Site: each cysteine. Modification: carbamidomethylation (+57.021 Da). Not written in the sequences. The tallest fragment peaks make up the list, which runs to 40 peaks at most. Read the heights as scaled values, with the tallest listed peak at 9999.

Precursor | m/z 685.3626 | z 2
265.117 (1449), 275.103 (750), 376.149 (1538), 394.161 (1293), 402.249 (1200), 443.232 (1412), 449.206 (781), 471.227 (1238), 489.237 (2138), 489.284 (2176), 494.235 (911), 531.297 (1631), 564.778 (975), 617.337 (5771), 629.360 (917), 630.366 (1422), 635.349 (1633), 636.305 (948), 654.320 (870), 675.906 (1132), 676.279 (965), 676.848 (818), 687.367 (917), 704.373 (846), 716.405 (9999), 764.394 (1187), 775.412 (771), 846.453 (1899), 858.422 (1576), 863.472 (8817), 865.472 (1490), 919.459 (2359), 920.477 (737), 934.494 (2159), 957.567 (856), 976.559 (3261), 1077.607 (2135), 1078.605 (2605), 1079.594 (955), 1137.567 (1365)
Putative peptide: EYTLFVQSLNR - near certain
Modified residues: none | Chemical formula: C62H96N16O19 | Calculated mass: 1368.7038 Da | Precursor error: +5.0 ppm | Share of listed intensity explained: 63% | Bonds covered: 7 of 10 | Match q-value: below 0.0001 | Stretches of unproven order: E1-Y2, L9-R11
Matched peaks:
265.117 (1449) [a2], 275.103 (750) [b2-H2O], 376.149 (1538) [b3-H2O], 394.161 (1293) [b3], 402.249 (1200) [y3], 443.232 (1412) [?], 449.206 (781) [?], 471.227 (1238) [?], 489.237 (2138) [b4-H2O], 489.284 (2176) [y4], 494.235 (911) [?], 531.297 (1631) [?], 564.778 (975) [?], 617.337 (5771) [y5], 629.360 (917) [?], 630.366 (1422) [?], 635.349 (1633) [?], 636.305 (948) [b5-H2O], 654.320 (870) [b5], 675.906 (1132) [?], 676.279 (965) [?], 676.848 (818) [precursor-NH3++], 687.367 (917) [?], 704.373 (846) [?], 716.405 (9999) [y6], 764.394 (1187) [?], 775.412 (771) [?], 846.453 (1899) [y7-NH3], 858.422 (1576) [?], 863.472 (8817) [y7], 865.472 (1490) [?], 919.459 (2359) [?], 920.477 (737) [?], 934.494 (2159) [?], 957.567 (856) [?], 976.559 (3261) [y8], 1077.607 (2135) [y9], 1078.605 (2605) [y9 iso1], 1079.594 (955) [?], 1137.567 (1365) [?]

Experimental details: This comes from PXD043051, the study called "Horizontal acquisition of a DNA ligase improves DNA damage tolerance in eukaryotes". Material from Adineta vaga was analysed. Sample conditions: material: whole animal soluble protein extract. Proteins were cut into peptides with trypsin. Data acquired on timsTOF Pro.